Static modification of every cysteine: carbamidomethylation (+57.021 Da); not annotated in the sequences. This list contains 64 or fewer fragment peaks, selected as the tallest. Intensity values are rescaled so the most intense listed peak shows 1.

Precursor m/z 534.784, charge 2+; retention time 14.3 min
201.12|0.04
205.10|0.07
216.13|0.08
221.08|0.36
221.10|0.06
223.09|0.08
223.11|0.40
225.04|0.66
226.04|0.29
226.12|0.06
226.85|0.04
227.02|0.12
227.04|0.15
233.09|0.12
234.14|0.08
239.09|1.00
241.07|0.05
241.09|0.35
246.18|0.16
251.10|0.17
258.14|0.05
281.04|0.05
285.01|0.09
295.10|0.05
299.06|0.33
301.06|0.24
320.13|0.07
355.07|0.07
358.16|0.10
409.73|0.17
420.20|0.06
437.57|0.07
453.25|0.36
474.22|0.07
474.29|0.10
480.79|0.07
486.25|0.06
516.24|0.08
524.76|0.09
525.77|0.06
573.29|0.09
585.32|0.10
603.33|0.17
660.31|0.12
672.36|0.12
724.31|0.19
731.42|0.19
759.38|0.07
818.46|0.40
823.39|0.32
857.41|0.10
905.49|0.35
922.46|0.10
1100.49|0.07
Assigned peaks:
246.18  y2 +VK
474.29  y4 +EV
603.33  y5 +E
731.42  y6 +K
818.46  y7 +S
409.73  y7++
905.49  y8 +S
453.25  y8++
251.10  b2 +YS
724.31  b6
823.39  b7 +V
922.46  b8 +V
585.32  y5-H2O
233.09  b2-H2O
320.13  b3-H2O
223.11  a2
525.77  p-H2O++
358.16  int(EEV)
474.22  int(SKEE)
Rank 1: YSSKEEVVK
Posterior probability: 0.99
Other candidates: none found
Formula: C47H77N11O17
Explained intensity: 40%
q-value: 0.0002
From protein: Trinucleotide repeat-containing gene 6A protein (TNRC6A, Q8NDV7)
Protein positions: 1823-1831
Species: Homo sapiens
Measured neutral mass: 1067.553 Da
Residues whose order the peaks leave open: none

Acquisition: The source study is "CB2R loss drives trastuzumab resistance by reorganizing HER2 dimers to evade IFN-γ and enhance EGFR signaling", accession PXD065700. Sample source (organism): Homo sapiens. The sample: strain: HEK293T; material: cells; genotype: wild type. Digestion: trypsin. Note that the data were acquired on Q Exactive with HCD fragmentation.